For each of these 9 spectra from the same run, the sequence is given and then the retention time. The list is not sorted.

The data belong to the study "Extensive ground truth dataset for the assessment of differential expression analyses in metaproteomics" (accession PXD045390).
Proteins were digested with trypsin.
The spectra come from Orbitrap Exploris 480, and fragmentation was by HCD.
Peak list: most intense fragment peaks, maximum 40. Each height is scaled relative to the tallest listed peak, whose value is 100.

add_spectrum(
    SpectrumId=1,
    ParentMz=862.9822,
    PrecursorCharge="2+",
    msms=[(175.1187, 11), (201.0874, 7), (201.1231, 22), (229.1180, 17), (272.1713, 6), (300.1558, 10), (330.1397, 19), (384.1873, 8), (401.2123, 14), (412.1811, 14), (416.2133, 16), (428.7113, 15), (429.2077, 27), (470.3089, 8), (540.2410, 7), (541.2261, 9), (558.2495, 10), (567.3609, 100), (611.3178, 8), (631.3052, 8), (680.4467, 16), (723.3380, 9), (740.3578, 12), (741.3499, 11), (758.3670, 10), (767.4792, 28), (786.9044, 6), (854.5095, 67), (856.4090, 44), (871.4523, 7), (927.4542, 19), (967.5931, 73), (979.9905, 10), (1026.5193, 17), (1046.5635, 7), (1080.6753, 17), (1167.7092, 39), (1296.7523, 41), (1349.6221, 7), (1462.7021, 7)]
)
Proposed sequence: TGGNVESILSSLPPVVR
Probability: 99%
Peak assignments: y1 = 175.1187; internal-SI = 201.1231; internal-VE = 229.1180; b4 = 330.1397; a5 = 401.2123; b5-NH3 = 412.1811; b5 = 429.2077; y4 = 470.3089; b6-H2O = 540.2410; b6-NH3 = 541.2261; b6 = 558.2495; y5 = 567.3609; y6 = 680.4467; b8-H2O = 740.3578; b8 = 758.3670; y7 = 767.4792; y8 = 854.5095; b9 = 871.4523; y9 = 967.5931; y10 = 1080.6753; y11 = 1167.7092; y12 = 1296.7523
RT (min): 117.9

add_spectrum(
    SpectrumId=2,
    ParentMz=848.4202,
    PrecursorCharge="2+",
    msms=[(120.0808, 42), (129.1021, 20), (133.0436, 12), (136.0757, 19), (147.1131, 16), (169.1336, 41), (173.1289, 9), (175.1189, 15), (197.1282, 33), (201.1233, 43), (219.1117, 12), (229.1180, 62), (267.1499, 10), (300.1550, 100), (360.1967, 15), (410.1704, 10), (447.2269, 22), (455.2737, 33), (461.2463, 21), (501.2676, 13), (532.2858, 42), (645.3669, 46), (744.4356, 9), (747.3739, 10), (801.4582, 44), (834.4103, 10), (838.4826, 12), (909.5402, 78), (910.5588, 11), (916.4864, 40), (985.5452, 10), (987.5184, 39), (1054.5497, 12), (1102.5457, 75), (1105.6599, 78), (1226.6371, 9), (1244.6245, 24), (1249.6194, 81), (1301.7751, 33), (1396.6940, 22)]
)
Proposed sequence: DLAFFDADGVIATGQR
Probability: 99%
Peak assignments: F immonium = 120.0808; y1 = 175.1189; a2 = 201.1233; internal-AF = 219.1117; b2 = 229.1180; b3 = 300.1550; y3 = 360.1967; internal-FFD = 410.1704; b4 = 447.2269; y4 = 461.2463; y5 = 532.2858; y6 = 645.3669; y7 = 744.4356; y8 = 801.4582; y9 = 916.4864; y10 = 987.5184; y11 = 1102.5457; y12 = 1249.6194; y13 = 1396.6940
RT (min): 120.0

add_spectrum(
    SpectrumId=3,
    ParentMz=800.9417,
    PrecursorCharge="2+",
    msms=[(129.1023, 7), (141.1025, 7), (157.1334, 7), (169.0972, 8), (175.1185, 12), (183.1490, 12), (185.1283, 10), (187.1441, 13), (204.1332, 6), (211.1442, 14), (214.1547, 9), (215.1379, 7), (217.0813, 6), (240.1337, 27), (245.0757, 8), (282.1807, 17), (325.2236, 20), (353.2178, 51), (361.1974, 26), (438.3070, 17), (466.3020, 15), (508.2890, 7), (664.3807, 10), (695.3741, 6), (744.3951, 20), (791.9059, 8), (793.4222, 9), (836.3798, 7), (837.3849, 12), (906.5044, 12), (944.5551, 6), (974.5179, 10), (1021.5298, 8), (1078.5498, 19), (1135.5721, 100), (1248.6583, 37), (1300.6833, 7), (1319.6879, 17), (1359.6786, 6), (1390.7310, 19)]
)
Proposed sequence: LPAAIGGDLEGVYVAR
Probability: 99%
Peak assignments: internal-PA-CO = 141.1025; internal-AI-CO = 157.1334; internal-PA = 169.0972; y1 = 175.1185; a2 = 183.1490; internal-AI = 185.1283; b2 = 211.1442; internal-PAA = 240.1337; b3 = 282.1807; a4 = 325.2236; b4 = 353.2178; a5 = 438.3070; b5 = 466.3020; y4 = 508.2890; y6 = 664.3807; b8 = 695.3741; y15^2+ = 744.3951; y7 = 793.4222; y8 = 906.5044; y9 = 1021.5298; y10 = 1078.5498; y11 = 1135.5721; y12 = 1248.6583; y13 = 1319.6879; y14 = 1390.7310
RT (min): 101.7

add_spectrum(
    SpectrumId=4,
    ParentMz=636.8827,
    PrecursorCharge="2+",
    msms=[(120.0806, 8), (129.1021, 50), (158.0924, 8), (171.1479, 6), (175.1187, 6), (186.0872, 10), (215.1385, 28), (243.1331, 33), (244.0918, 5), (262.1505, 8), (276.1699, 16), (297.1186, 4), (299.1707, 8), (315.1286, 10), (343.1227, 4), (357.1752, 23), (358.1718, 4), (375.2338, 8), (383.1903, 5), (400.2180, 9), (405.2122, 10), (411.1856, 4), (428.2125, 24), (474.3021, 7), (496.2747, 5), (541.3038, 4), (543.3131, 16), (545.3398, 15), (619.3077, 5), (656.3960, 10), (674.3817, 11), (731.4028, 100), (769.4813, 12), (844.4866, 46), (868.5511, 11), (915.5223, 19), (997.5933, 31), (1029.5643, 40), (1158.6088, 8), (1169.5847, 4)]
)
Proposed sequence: FKEVILPLADK
Probability: 99%
Peak assignments: F immonium = 120.0806; y1-H2O = 129.1021; b2 = 276.1699; b3 = 405.2122; y5 = 543.3131; y6 = 656.3960; y7 = 769.4813; y8 = 868.5511; y9 = 997.5933
Likely co-fragmented peptide: IENALGEAVLSR, 2+, precursor 636.35. Ions: y1 = 175.1187; b2 = 243.1331; y2 = 262.1505; b3 = 357.1752; y3 = 375.2338; b4 = 428.2125; y4 = 474.3021; y5 = 545.3398; y6 = 674.3817; y7 = 731.4028; y8 = 844.4866; y9 = 915.5223; y10 = 1029.5643; y11 = 1158.6088
RT (min): 80.0

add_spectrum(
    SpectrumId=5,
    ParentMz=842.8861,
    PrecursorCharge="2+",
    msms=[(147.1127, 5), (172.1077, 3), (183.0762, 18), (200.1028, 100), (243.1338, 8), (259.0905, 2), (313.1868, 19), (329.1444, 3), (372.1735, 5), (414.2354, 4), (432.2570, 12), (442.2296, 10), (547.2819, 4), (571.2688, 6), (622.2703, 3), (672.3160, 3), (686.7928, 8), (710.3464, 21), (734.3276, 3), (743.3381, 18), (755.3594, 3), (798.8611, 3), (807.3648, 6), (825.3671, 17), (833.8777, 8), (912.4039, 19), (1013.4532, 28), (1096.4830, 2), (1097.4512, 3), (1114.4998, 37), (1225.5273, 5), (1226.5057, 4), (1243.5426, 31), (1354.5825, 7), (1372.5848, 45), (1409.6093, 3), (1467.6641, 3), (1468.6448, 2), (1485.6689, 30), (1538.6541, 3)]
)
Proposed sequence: AQIEETTSDYDREK
Probability: 99%
Peak assignments: y1 = 147.1127; a2 = 172.1077; b2-NH3 = 183.0762; b2 = 200.1028; internal-IE = 243.1338; internal-EE = 259.0905; b3 = 313.1868; internal-IEE = 372.1735; a4 = 414.2354; y3 = 432.2570; b4 = 442.2296; y4 = 547.2819; b5 = 571.2688; y10^2+ = 622.2703; b6 = 672.3160; y11^2+ = 686.7928; y5 = 710.3464; y12-H2O^2+ = 734.3276; y12^2+ = 743.3381; b7-H2O = 755.3594; y13-NH3^2+ = 798.8611; y13^2+ = 807.3648; y6 = 825.3671; prec-H2O^2+ = 833.8777; y7 = 912.4039; y8 = 1013.4532; y9-H2O = 1096.4830; y9 = 1114.4998; y10-H2O = 1225.5273; y10-NH3 = 1226.5057; y10 = 1243.5426; y11-H2O = 1354.5825; y11 = 1372.5848; b12 = 1409.6093; y12-H2O = 1467.6641; y12-NH3 = 1468.6448; y12 = 1485.6689; b13 = 1538.6541
RT (min): 42.3

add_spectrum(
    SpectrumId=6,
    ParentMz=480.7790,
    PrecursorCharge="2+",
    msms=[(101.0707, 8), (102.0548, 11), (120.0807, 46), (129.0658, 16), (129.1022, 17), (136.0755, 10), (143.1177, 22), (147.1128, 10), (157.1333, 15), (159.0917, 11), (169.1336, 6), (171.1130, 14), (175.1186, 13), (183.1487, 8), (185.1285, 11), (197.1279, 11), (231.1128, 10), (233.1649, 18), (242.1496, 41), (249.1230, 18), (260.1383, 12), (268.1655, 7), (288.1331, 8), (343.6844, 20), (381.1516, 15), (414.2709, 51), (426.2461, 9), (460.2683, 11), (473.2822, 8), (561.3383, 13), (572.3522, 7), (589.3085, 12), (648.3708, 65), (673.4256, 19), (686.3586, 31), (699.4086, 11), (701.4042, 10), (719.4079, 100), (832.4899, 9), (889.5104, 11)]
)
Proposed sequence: AGLASFPGLK
Probability: 99%
Peak assignments: a2 = 101.0707; F immonium = 120.0807; b2 = 129.0658; y1-H2O = 129.1022; internal-GL-CO = 143.1177; y1 = 147.1128; internal-LA-CO = 157.1333; internal-GL = 171.1130; internal-LA = 185.1285; b3 = 242.1496; internal-PGL = 268.1655; y4 = 414.2709; y5 = 561.3383; y6 = 648.3708; y7-H2O = 701.4042; y7 = 719.4079; y8 = 832.4899; y9 = 889.5104
RT (min): 83.1

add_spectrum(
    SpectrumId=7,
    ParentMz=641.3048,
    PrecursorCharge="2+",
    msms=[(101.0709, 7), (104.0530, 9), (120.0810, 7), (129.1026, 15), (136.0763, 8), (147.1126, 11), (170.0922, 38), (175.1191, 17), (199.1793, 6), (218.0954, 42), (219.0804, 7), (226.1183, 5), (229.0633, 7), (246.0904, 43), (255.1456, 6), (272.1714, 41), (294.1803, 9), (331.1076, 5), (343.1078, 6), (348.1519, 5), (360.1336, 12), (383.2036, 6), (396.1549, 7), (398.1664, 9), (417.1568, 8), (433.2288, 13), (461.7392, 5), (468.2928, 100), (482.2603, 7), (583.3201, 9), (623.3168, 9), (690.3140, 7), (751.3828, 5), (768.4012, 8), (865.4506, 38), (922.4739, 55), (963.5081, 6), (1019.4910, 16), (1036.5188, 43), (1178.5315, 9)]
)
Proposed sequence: NMNGPQGDPVPR
Probability: 99%
Peak assignments: Q immonium = 101.0709; M immonium = 104.0530; y1 = 175.1191; a2 = 218.0954; internal-PQ = 226.1183; b2-NH3 = 229.0633; b2 = 246.0904; y2-NH3 = 255.1456; y2 = 272.1714; internal-PVP = 294.1803; b3-NH3 = 343.1078; b3 = 360.1336; internal-PQGD = 398.1664; b4 = 417.1568; y8^2+ = 433.2288; y9^2+ = 461.7392; y4 = 468.2928; y5 = 583.3201; y6-NH3 = 623.3168; y7 = 768.4012; y8 = 865.4506; y9 = 922.4739; y10-NH3 = 1019.4910; y10 = 1036.5188
RT (min): 48.8

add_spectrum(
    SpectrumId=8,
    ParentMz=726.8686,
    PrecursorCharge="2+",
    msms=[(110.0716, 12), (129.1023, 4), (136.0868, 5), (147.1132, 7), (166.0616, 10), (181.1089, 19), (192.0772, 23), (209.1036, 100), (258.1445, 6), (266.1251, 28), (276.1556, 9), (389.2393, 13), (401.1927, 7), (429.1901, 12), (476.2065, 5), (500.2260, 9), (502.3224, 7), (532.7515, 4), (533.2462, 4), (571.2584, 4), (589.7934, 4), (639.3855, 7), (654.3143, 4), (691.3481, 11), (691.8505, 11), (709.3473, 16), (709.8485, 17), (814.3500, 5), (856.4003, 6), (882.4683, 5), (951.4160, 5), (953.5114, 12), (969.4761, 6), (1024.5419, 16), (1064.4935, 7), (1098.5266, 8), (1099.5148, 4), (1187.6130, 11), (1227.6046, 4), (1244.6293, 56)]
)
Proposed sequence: AHGYAANEHLLEK
Probability: 99%
Peak assignments: H immonium = 110.0716; y1-H2O = 129.1023; y1 = 147.1132; a2 = 181.1089; b2 = 209.1036; y2-H2O = 258.1445; b3 = 266.1251; y2 = 276.1556; y3 = 389.2393; a4 = 401.1927; b4 = 429.1901; b9^2+ = 476.2065; b5 = 500.2260; y4 = 502.3224; b10^2+ = 532.7515; b6 = 571.2584; y5 = 639.3855; y12^2+ = 691.3481; y12^2+ M+1 = 691.8505; b8 = 814.3500; y7 = 882.4683; b9 = 951.4160; y8 = 953.5114; y9 = 1024.5419; b10 = 1064.4935; y10 = 1187.6130; y11-NH3 = 1227.6046; y11 = 1244.6293
RT (min): 41.6

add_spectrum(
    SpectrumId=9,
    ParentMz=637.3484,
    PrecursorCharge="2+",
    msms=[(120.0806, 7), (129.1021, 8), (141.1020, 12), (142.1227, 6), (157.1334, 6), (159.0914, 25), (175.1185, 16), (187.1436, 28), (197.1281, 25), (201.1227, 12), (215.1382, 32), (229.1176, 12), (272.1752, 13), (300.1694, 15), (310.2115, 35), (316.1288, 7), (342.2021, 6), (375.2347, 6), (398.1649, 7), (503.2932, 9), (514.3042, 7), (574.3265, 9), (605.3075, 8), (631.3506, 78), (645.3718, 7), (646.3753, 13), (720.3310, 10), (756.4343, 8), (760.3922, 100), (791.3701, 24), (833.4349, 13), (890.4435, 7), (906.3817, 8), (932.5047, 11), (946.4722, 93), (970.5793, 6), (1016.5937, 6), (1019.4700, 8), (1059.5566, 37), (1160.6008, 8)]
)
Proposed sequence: LTLWEGAQSIR
Probability: 99%
Peak assignments: W immonium = 159.0914; y1 = 175.1185; a2 = 187.1436; b2-H2O = 197.1281; internal-SI = 201.1227; b2 = 215.1382; internal-LW-CO = 272.1752; internal-LW = 300.1694; b3-H2O = 310.2115; internal-WE = 316.1288; y3 = 375.2347; y4 = 503.2932; b4 = 514.3042; y5 = 574.3265; y6 = 631.3506; y7 = 760.3922; y8 = 946.4722; y9 = 1059.5566; y10 = 1160.6008
Likely co-fragmented peptide: VKEC(+57.02)SMGNLVADAMLDR, 3+, precursor 636.97. Ions: y5 = 605.3075; y6 = 720.3310; y7 = 791.3701; y8 = 890.4435; b8 = 906.3817
RT (min): 90.2